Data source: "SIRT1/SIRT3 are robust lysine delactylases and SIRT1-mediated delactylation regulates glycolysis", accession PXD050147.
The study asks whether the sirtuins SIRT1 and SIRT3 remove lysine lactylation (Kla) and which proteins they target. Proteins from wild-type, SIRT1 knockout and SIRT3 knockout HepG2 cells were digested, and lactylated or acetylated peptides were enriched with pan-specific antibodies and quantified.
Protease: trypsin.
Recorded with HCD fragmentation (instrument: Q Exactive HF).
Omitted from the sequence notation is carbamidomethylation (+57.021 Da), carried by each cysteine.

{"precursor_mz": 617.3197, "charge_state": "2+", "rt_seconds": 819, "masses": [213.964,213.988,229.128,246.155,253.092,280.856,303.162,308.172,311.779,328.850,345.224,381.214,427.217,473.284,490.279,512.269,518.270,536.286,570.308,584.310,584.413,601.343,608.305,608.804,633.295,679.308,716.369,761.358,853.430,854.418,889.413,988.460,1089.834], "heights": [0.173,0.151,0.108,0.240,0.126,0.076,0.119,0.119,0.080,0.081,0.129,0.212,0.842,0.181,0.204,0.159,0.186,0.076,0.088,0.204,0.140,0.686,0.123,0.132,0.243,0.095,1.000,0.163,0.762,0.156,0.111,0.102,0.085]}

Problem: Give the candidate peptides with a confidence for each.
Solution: [-17.0265]-QVK[+42.0106]HDQQVAR (99%)

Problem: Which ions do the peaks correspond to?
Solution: 229.128 y2-NH3 | 246.155 y2 | 253.092 int(HD) | 308.172 int(K[+42.0106]H) | 345.224 y3 | 381.214 b3 | 427.217 y7++ | 473.284 y4 | 490.279 a4 | 512.269 y8++ | 518.270 b4 | 584.310 y5-NH3 | 601.343 y5 | 608.305 parent-H2O++ | 608.804 parent-NH3++ | 633.295 b5 | 716.369 y6 | 761.358 b6 | 853.430 y7 | 889.413 b7